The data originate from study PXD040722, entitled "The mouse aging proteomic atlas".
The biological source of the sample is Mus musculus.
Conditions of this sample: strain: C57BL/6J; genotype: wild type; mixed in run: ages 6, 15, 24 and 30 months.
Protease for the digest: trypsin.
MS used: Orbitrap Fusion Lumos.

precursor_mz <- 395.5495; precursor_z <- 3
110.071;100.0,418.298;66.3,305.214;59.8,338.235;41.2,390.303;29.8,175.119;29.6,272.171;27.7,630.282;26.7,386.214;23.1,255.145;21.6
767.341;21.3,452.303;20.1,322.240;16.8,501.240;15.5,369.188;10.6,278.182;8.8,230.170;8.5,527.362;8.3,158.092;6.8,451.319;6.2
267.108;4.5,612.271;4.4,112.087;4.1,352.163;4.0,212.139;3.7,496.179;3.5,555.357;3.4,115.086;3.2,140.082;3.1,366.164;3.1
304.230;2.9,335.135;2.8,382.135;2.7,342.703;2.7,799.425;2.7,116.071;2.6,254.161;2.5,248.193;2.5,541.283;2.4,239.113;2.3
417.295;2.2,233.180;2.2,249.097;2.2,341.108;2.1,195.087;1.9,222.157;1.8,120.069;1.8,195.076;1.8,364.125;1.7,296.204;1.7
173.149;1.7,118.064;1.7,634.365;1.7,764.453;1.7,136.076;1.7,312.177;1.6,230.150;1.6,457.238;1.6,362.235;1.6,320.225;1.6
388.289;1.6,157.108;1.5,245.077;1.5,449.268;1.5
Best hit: [TMTpro]-LHEN[Deamidated]NPR
How sure: 99%
PTMs: a TMTpro tag on the N-terminus and deamidation on N4
Calculated mass: 1183.6270 Da
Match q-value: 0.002
Species: Mus musculus
Neutral mass: 1183.627 Da
Order taken from the database: none
Fragment annotation: 110.071 -> Imm-H | 112.087 -> Imm-R-NH3 | 157.108 -> y1-H2O | 158.092 -> y1-NH3 | 175.119 -> y1 | 239.113 -> int(HE-CO) | 245.077 -> int(EN[Deamidated]) | 249.097 -> int(HE-H2O) | 254.161 -> y2-H2O | 255.145 -> y2-NH3 | 267.108 -> int(HE) | 272.171 -> y2 | 278.182 -> b2++ | 305.214 -> intact tag | 342.703 -> b3++ | 364.125 -> int(HEN[Deamidated]-H2O) | 369.188 -> y3-NH3 | 382.135 -> int(HEN[Deamidated]) | 386.214 -> y3 | 390.303 -> a1 | 418.298 -> b1 | 457.238 -> b5++ | 496.179 -> int(HEN[Deamidated]N) | 501.240 -> y4 | 527.362 -> a2 | 555.357 -> b2 | 612.271 -> y5-H2O | 630.282 -> y5 | 767.341 -> y6 | 799.425 -> b4